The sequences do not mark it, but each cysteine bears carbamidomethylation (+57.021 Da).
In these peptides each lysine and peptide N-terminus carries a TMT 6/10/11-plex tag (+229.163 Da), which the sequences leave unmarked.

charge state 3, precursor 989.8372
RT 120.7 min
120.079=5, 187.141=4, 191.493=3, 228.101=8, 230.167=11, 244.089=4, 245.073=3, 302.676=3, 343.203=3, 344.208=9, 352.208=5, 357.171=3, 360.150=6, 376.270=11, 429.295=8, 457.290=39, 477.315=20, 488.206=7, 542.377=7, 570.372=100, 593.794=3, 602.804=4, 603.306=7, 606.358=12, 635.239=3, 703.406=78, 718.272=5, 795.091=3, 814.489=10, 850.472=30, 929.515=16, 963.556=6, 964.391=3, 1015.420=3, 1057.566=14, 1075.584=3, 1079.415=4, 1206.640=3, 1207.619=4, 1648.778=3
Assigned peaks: y1 = 376.270, y2 = 477.315, y3 = 606.358, y4 = 703.406, y4++ = 352.208, y5 = 850.472, y6 = 963.556, y8 = 1206.640, b1 = 344.208, b2 = 457.290, b3 = 570.372, b5 = 814.489, b6 = 929.515, b7 = 1057.566, b12 = 1648.778, y4-H2O++ = 343.203, a2 = 429.295, a3 = 542.377, int(DQ) = 244.089, int(LNE) = 357.171, int(PFD) = 360.150, int(PFDQ) = 488.206, int(PFDQM[Oxidation]) = 635.239, F immonium = 120.079, whole tag = 230.167
Ranking:
* NIIPFDQM[Oxidation]TIDDLNEIFPETK [99%]
Monoisotopic mass: 2966.5353 Da | Bonds covered: 14 of 20 | Species: Mus musculus | Observed mass: 2966.490 Da

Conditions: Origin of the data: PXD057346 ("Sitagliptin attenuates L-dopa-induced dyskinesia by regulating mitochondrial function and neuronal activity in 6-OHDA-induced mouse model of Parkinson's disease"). The biological source of the sample is Mus musculus. Conditions of this sample: run type: fraction series; material: striatum; mixed conditions: vehicle + L-dopa and sitagliptin + L-dopa; fraction: fraction 01. Digested with trypsin. Mass spectrometer Orbitrap Exploris 240, fragmentation HCD.